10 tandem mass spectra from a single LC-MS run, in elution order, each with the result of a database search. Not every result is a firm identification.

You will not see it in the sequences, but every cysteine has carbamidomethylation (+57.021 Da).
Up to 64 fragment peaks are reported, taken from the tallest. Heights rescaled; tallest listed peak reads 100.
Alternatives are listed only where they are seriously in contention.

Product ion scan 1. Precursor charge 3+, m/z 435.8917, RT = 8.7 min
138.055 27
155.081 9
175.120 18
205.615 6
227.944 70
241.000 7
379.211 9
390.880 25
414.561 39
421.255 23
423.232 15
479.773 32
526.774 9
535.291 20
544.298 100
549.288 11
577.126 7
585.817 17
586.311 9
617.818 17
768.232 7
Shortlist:
1. AM(+15.99)ELEQERKR (0.95)
Theoretical neutral mass: 1304.6507 Da
Bond coverage: 5 of 9
Observed mass: 1304.653 Da
Fragment annotation: 544.298: y8^2, 414.561: p-CH4SO^3, 479.773: y7^2, 535.291: y8-H2O^2, 175.120: y1, 585.817: y9-CH4SO^2, 617.818: y9^2, 423.232: y6^2, 155.081: b2-CH4SO

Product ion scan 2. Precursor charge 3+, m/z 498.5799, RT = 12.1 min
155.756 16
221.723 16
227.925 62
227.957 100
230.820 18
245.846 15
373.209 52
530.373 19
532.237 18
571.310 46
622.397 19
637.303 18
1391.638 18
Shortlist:
1. LEHEQASQPTPEK (0.90)
Theoretical neutral mass: 1492.7158 Da
Bond coverage: 3 of 12
Observed mass: 1492.718 Da
Fragment annotation: 373.209: y3, 571.310: y5, 637.303: b5

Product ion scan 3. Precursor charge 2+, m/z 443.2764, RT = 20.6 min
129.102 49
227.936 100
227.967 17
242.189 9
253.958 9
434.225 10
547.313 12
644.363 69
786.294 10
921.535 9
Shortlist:
1. KLPLGTEK (0.85)
Theoretical neutral mass: 884.5331 Da
Bond coverage: 3 of 7
Observed mass: 884.538 Da
Fragment annotation: 644.363: y6, 129.102: y1-H2O, 547.313: y5, 434.225: y4, 242.189: b2

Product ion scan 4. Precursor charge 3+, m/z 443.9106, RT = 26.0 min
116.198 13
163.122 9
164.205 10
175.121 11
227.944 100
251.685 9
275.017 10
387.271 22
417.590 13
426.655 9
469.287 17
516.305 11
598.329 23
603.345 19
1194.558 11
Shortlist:
1. NRVVEESELVR (0.99)
Theoretical neutral mass: 1328.7048 Da
Bond coverage: 5 of 10
Observed mass: 1328.710 Da
Fragment annotation: 598.329: b5, 387.271: y3, 603.345: y5, 469.287: b4, 175.121: y1

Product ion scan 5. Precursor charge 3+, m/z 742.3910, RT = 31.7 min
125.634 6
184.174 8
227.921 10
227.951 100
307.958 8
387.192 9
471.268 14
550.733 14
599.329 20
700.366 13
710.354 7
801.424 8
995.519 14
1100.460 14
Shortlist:
1. VVEGPREVEVAASTTTGAPAQR (0.60)
Observed mass: 2224.151 Da
Fragment annotation: 599.329: y6, 995.519: b9, 471.268: y4, 801.424: y8

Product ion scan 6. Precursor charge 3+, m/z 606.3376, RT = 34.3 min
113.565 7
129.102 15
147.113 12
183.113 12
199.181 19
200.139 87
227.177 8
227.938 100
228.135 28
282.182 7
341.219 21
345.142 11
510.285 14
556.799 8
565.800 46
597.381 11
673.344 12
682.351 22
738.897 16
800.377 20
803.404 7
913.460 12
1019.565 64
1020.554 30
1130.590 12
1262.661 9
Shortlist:
1. NLLLTDQPSTHHITVK (0.90)
Theoretical neutral mass: 1815.9843 Da
Bond coverage: 6 of 15
Observed mass: 1815.991 Da
Fragment annotation: 200.139: a2, 1019.565: y9, 565.800: y10-NH3^2, 228.135: b2, 682.351: y12^2, 341.219: b3, 199.181: internal LL-CO, 738.897: y13^2, 129.102: y1-H2O, 510.285: y9^2, 147.113: y1, 673.344: y12-H2O^2, 1130.590: y10-NH3, 345.142: internal TDQ, 1262.661: y11, 227.177: internal LL

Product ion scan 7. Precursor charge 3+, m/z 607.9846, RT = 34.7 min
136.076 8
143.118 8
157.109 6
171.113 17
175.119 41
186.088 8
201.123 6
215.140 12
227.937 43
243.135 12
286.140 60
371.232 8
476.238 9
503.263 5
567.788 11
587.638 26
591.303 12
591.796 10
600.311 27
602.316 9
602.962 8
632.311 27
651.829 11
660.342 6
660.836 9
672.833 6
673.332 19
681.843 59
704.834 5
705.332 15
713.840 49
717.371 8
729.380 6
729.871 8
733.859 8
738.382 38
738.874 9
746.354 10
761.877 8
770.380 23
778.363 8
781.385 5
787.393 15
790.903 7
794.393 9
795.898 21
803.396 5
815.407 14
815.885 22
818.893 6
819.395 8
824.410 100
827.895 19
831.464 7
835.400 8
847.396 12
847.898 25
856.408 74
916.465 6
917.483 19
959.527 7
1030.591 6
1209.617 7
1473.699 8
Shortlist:
1. LELEQSYQTKLENAR (0.70)
Observed mass: 1820.932 Da
Fragment annotation: 824.410: b14^2, 175.119: y1, 815.407: b14-H2O^2, 215.140: a2, 243.135: b2, 660.836: y11-NH3^2, 602.316: y5, 136.076: immonium Y, 733.859: y12^2, 1209.617: y10, 831.464: y7, 959.527: y8, 660.342: y11-H2O^2, 157.109: y1-H2O

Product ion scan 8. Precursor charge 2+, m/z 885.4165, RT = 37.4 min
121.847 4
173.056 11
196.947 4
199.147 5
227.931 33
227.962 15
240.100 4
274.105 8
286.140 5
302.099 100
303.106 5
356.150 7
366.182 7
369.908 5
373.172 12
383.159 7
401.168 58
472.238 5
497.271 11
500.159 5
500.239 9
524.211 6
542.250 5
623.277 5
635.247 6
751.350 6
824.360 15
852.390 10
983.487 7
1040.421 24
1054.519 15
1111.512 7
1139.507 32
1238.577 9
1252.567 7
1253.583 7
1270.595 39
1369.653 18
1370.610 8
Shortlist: not identified
Observed mass: 1768.818 Da

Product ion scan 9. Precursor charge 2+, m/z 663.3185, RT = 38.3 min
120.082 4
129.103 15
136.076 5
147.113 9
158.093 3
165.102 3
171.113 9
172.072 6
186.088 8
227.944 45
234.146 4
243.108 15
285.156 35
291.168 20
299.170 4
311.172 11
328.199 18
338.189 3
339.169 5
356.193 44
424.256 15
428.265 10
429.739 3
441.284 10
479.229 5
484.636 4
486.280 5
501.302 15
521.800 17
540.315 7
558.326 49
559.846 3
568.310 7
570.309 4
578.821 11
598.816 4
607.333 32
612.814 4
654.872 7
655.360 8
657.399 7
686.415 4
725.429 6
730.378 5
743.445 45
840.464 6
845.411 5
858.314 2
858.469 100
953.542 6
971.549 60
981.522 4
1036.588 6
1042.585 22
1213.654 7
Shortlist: not identified
Observed mass: 1324.622 Da

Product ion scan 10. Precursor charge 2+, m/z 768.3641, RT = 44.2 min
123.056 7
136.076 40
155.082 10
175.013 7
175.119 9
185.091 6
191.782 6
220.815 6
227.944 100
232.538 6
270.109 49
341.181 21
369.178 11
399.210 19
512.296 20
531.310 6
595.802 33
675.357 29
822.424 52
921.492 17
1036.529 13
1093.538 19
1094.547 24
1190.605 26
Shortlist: no reliable match
Observed mass: 1534.714 Da

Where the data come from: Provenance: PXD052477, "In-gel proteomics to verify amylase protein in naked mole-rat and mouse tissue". The study's record names Mus musculus and Heterocephalus glaber. The study asks how naked mole-rat hearts handle glycogen under anoxia and whether amylase protein is present in naked mole-rat and mouse organs. Heart, liver and brain homogenates from both species were separated by SDS-PAGE, and bands in the expected amylase size ranges were excised and analysed by proteomics to verify amylase. Sample details: extract: in-gel tryptic digest. Digested with trypsin. Instrument: Orbitrap Exploris 480 (fragmentation by HCD).